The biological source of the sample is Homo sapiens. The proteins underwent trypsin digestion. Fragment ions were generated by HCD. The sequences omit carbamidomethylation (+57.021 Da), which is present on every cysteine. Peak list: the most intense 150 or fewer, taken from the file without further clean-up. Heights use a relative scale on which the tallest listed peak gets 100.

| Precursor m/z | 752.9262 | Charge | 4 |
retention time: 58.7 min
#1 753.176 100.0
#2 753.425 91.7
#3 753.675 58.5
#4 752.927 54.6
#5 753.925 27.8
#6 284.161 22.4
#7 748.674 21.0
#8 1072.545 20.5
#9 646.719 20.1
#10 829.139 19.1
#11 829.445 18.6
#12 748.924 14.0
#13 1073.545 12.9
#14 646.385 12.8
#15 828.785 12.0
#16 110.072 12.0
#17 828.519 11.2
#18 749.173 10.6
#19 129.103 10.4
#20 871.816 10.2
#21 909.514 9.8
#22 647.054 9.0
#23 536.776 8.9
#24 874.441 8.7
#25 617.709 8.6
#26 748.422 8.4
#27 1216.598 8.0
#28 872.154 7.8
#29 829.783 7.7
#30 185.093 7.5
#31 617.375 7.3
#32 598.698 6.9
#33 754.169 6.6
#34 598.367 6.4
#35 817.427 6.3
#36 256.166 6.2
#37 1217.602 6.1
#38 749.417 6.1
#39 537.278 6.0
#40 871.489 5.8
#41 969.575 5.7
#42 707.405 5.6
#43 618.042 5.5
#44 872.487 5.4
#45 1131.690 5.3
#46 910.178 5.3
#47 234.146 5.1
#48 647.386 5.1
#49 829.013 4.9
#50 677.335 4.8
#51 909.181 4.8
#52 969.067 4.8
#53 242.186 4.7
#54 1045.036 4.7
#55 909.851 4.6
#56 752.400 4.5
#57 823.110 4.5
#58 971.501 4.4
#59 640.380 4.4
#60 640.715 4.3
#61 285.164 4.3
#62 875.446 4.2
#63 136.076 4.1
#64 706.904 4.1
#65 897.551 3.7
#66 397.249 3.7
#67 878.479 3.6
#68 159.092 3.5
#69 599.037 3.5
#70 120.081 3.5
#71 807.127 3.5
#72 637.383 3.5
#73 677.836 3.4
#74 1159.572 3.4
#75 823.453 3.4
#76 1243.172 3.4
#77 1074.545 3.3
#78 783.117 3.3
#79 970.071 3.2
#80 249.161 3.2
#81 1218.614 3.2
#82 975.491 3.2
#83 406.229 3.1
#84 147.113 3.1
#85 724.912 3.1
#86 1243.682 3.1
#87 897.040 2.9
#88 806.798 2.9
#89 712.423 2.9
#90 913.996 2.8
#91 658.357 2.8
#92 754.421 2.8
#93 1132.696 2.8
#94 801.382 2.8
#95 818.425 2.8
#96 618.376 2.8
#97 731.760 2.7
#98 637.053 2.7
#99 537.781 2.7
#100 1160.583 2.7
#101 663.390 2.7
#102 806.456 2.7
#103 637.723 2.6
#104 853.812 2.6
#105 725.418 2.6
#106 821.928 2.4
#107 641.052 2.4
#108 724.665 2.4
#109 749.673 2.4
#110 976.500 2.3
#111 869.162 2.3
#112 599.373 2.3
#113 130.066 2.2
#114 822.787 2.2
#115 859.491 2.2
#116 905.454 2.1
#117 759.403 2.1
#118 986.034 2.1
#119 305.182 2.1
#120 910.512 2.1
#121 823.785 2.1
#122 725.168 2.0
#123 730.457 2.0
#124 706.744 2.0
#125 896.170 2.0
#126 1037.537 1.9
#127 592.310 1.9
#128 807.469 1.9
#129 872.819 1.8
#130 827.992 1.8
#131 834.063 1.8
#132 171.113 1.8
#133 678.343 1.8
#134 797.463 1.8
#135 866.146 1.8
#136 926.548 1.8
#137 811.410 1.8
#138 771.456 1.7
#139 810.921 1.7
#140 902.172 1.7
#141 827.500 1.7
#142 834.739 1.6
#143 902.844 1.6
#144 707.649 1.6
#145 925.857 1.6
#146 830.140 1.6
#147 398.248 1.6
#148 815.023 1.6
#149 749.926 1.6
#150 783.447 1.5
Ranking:
  [Acetyl]-AAVLKPVLLGLRDAPVHGSPTGPGAWTASK - 99%
Modifications: acetylation on the N-terminus
Monoisotopic mass: 3007.6607 Da
Mass error: +5.0 ppm
Matched intensity: 76%
Source protein: Programmed cell death protein 2-like (PDCD2L, Q9BRP1)
Location: 2-31
Stretches of unproven order: P6-D13, P15-V16, P23-A25
Annotation: 147.113: y1, 234.146: y2, 305.182: y3, 406.229: y4, 592.310: y5, 817.427: y8, 874.441: y9, 975.491: y10, 1072.545: y11, 536.776: y11++, 1159.572: y12, 1216.598: y13, 677.335: y14++, 810.921: y17++, 828.785: y25+++, 871.489: y26+++, 909.181: y27+++, 706.904: y28++++, 724.665: y29++++, 185.093: b2, 284.161: b3, 397.249: b4, 730.457: b14++, 828.519: b16++, 897.040: b17++, 598.367: b17+++, 617.375: b18+++, 969.067: b19++, 646.385: b19+++, 712.423: b21+++, 806.456: b25+++, 902.172: b27+++, 925.857: b28+++, 129.103: y1-H2O, 256.166: a3, 748.422: precursor-H2O++++, 748.674: precursor-NH3++++, 752.927: precursor++++, 171.113: int. AV, 242.186: int. LK, 110.072: H immonium, 159.092: W immonium, 285.164: b3 isotope, 398.248: b4 isotope, 537.278: y11++ isotope, 537.781: y11++ 2nd isotope, 598.698: b17+++ isotope, 599.037: b17+++ 2nd isotope, 599.373: b17+++ 3rd isotope, 617.709: b18+++ isotope, 618.042: b18+++ 2nd isotope, 618.376: b18+++ 3rd isotope, 646.719: b19+++ isotope, 647.054: b19+++ 2nd isotope, 647.386: b19+++ 3rd isotope, 677.836: y14++ isotope, 678.343: y14++ 2nd isotope, 724.912: y29++++ isotope, 725.168: y29++++ 2nd isotope, 725.418: y29++++ 3rd isotope, 748.924: precursor-NH3++++ isotope, 749.173: precursor-NH3++++ 2nd isotope, 749.417: precursor-NH3++++ 3rd isotope, 753.176: precursor++++ isotope, 753.425: precursor++++ 2nd isotope, 753.675: precursor++++ 3rd isotope, 818.425: y8 isotope, 871.816: y26+++ isotope, 872.154: y26+++ 2nd isotope, 872.487: y26+++ 3rd isotope, 875.446: y9 isotope, 909.514: y27+++ isotope, 909.851: y27+++ 2nd isotope, 910.178: y27+++ 3rd isotope, 969.575: b19++ isotope, 970.071: b19++ 2nd isotope, 976.500: y10 isotope, 1073.545: y11 isotope, 1074.545: y11 2nd isotope, 1160.583: y12 isotope, 1217.602: y13 isotope, 1218.614: y13 2nd isotope